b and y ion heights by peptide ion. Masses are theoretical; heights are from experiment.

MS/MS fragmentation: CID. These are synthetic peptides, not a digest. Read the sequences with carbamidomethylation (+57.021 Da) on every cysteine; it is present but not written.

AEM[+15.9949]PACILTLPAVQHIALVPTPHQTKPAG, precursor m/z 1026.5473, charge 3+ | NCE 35
301.169 1 y6++
348.122 2 b3
369.698 1 y7++
372.224 1 y4
445.175 1 b4
473.272 1 y5
516.212 1 b5
517.275 1 y10++
566.809 1 y11++
601.330 1 y6
658.870 1 y13++
676.243 1 b6
715.412 1 y14++
738.389 1 y7
783.941 2 y15++
789.327 7 b7
824.913 1 b15++
835.442 3 y8
847.970 2 y16++
881.455 1 b16++
897.505 1 y17++
902.411 6 b8
916.974 2 b17++
933.023 2 y18++
936.490 3 y9
973.516 9 b18++
981.550 51 y19++
1003.459 9 b9
1033.542 12 y10
1038.092 8 y20++
1088.615 24 y21++
1116.543 8 b10
1132.611 3 y11
1145.157 34 y22++
1170.626 1 b22++
1201.700 18 y23++
1239.156 1 b23++
1245.695 2 y12
1281.715 19 y24++
1284.633 1 b12
1317.233 5 y25++
1353.709 1 b25++
1365.760 100 y26++
1383.701 1 b13
1417.756 3 b26++
1429.816 1 y14
1439.277 2 y27++
1503.799 1 y28++
1511.760 1 b14
1566.875 1 y15
1648.819 1 b15
1694.934 1 y16
1832.940 1 b17

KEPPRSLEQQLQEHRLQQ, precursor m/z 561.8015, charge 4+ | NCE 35
178.102 1 b3++
203.455 1 b5+++
258.145 12 b2
270.161 1 b7+++
275.135 4 y2
304.679 2 b5++
313.175 1 b8+++
313.498 1 y7+++
341.193 14 y5++
348.195 1 b6++
351.193 3 y8+++
355.861 3 b9+++
388.219 7 y3
398.547 3 b10+++
404.737 4 b7++
405.714 4 y6++
436.242 1 b11+++
436.565 1 y10+++
452.250 3 b4
469.259 15 b8++
469.744 9 y7++
478.928 1 b12+++
479.580 1 y11+++
517.274 4 y12+++
526.286 28 y8++
533.288 17 b9++
544.320 25 y4
546.285 18 y13+++
567.629 1 b14+++
590.315 14 y9++
597.317 32 b10++
598.319 12 y14+++
608.352 5 b5
619.662 10 b15+++
630.670 10 y15+++
653.859 16 b11++
654.344 21 y10++
657.357 100 b16+++
681.379 29 y5
695.383 29 b6
706.035 82 y17+++
717.889 12 b12++
718.866 10 y11++
775.408 4 y12++
782.410 12 b13++
808.468 3 b7
810.422 28 y6
818.924 6 y13++
850.939 1 b14++
896.974 1 y14++
928.990 1 b15++
937.510 4 b8
938.480 19 y7
945.501 1 y15++
985.532 5 b16++
1049.561 2 b17++
1051.564 3 y8
1065.569 1 b9
1179.623 1 y9
1193.627 1 b10
1306.711 1 b11
1307.682 1 y10
1436.724 1 y11

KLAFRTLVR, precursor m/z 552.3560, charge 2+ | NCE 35
175.119 39 y1
242.186 21 b2
274.187 7 y2
313.223 5 b3
359.224 7 b6++
387.271 11 y3
396.248 16 y6++
415.766 71 b7++
431.767 21 y7++
460.292 14 b4
465.300 31 b8++
488.309 100 y8++
488.319 100 y4
616.393 16 b5
644.420 11 y5
717.441 12 b6
791.489 29 y6
830.525 9 b7
862.526 53 y7
929.593 70 b8
975.610 45 y8

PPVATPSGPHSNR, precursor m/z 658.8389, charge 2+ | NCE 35
195.113 1 b2
289.162 1 y2
294.181 4 b3
334.167 1 y6++
365.218 6 b4
376.194 4 y3
426.210 2 y8++
466.266 12 b5
471.246 1 b10++
476.733 2 y9++
512.252 5 y10++
513.253 2 y4
561.786 4 y11++
563.319 6 b6
610.306 31 y5
610.313 31 y12++
650.351 100 b7
667.327 4 y6
754.359 3 y7
804.425 1 b9
851.412 51 y8
941.484 2 b10
952.460 14 y9
1023.497 15 y10
1028.516 1 b11
1122.565 5 y11
1142.559 3 b12
1219.618 2 y12

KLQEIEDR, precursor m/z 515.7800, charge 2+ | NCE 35
175.119 44 y1
242.186 16 b2
250.147 1 b4++
266.640 1 y4++
290.146 21 y2
331.161 2 y5++
370.245 7 b3
371.211 5 b6++
395.190 2 y6++
419.188 20 y3
428.724 1 b7++
451.733 5 y7++
499.287 11 b4
532.273 35 y4
612.372 9 b5
661.315 54 y5
741.414 16 b6
789.374 95 y6
856.441 95 b7
902.458 100 y7

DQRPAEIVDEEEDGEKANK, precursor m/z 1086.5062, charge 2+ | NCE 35
332.193 2 y3
400.194 3 b3
460.288 6 y4
497.247 1 b4
510.236 1 y9++
512.757 1 b9++
568.284 1 b5
577.278 1 b10++
589.330 1 y5
632.270 1 y11++
641.799 1 b11++
646.352 37 y6
681.805 1 y12++
697.326 7 b6
706.320 1 b12++
738.347 1 y13++
761.379 7 y7
792.345 1 b14++
802.868 1 y14++
810.410 4 b7
838.386 1 y15++
856.866 1 b15++
890.421 13 y8
909.479 22 b8
920.913 1 b16++
956.432 31 b17++
964.963 12 y17++
1013.453 38 b18++
1024.506 49 b9
1028.993 100 y18++
1148.507 38 y10
1153.548 8 b10
1263.534 7 y11
1282.591 8 b11
1362.602 4 y12
1411.634 20 b12
1475.686 5 y13
1526.661 49 b13
1583.682 2 b14
1604.729 1 y14
1675.766 1 y15
1712.725 12 b15
1772.818 8 y16
1840.820 6 b16
1911.857 1 b17
1928.920 1 y17

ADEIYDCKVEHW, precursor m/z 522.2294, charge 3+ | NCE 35
187.071 8 b2
205.097 1 y1
236.103 1 y3++
285.637 1 y4++
316.114 7 b3
342.156 1 y2
349.685 1 y5++
429.198 5 b4
429.700 14 y6++
471.199 1 y3
487.213 13 y7++
498.211 1 b8++
547.745 1 b9++
568.745 100 y8++
592.261 1 b5
612.266 1 b10++
625.287 41 y9++
680.796 9 b11++
689.808 100 y10++
698.362 1 y5
707.288 2 b6
747.322 16 y11++
858.393 1 y6
867.319 1 b7
973.420 1 y7
995.414 1 b8
1094.482 1 b9
1136.483 1 y8
1223.525 1 b10

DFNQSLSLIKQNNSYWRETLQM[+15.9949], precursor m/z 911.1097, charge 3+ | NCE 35
263.103 1 b2
294.112 6 y2
377.146 1 b3
397.197 1 y6++
407.196 6 y3
490.237 1 y7++
505.204 3 b4
508.244 3 y4
571.769 2 y8++
592.236 3 b5
615.285 1 y9++
637.286 3 y5
672.306 2 y10++
694.862 2 b12++
705.320 5 b6
729.328 3 y11++
751.884 6 b13++
792.352 3 b7
793.357 18 y12++
793.387 18 y6
795.400 11 b14++
857.404 44 y13++
876.931 5 b15++
970.488 18 y15++
979.467 20 y7
1014.004 32 y16++
1018.520 13 b9
1048.021 6 b17++
1070.546 15 y17++
1112.543 16 b18++
1114.062 19 y18++
1142.530 8 y8
1146.615 3 b10
1163.067 43 b19++
1178.092 10 y19++
1219.609 100 b20++
1229.562 6 y9
1235.113 5 y20++
1274.674 13 b11
1283.638 90 b21++
1308.647 1 y21++
1343.605 2 y10
1388.717 2 b12
1457.648 1 y11
1502.760 1 b13
1585.706 1 y12
1589.792 1 b14
1752.855 1 b15
1938.934 1 b16

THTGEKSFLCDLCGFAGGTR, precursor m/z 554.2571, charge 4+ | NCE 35
167.098 1 y3++
175.119 1 y1
195.608 1 y4++
199.095 1 b4++
231.127 4 y5++
239.114 1 b2
276.167 2 y2
296.812 1 b8+++
304.661 3 y6++
333.172 10 y7++
333.188 10 y3
340.162 1 b3
371.180 1 b7++
390.210 64 y4
397.183 1 b4
413.187 5 y8++
426.192 2 b11+++
444.714 1 b8++
461.247 36 y5
463.887 6 b12+++
469.729 4 y9++
501.256 3 b9++
517.231 10 b13+++
526.226 12 b5
527.243 4 y10++
536.238 23 b14+++
563.601 1 y15+++
581.271 1 b10++
585.261 37 b15+++
606.615 1 y16+++
608.940 100 b16+++
625.622 1 y17+++
627.947 16 b17+++
638.785 8 b11++
646.954 2 b18+++
654.321 1 b6
659.305 2 y18+++
663.800 2 y12++
665.337 13 y7
695.327 13 b12++
704.991 1 y19+++
737.334 1 y13++
775.342 13 b13++
803.853 70 b14++
825.367 3 y8
844.898 1 y15++
877.387 44 b15++
888.421 1 b8
909.419 1 y16++
912.906 1 b16++
938.451 1 y9
941.417 1 b17++
988.454 1 y18++
1020.451 1 b19++

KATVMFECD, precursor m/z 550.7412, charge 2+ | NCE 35
200.139 5 b2
266.152 1 b5++
294.075 72 y2
301.187 7 b3
339.686 2 b6++
400.255 58 b4
404.207 15 b7++
423.118 42 y3
484.222 65 b8++
531.296 97 b5
570.186 81 y4
678.364 85 b6
701.227 68 y5
800.295 14 y6
807.407 100 b7
901.343 6 y7
967.438 32 b8
972.380 2 y8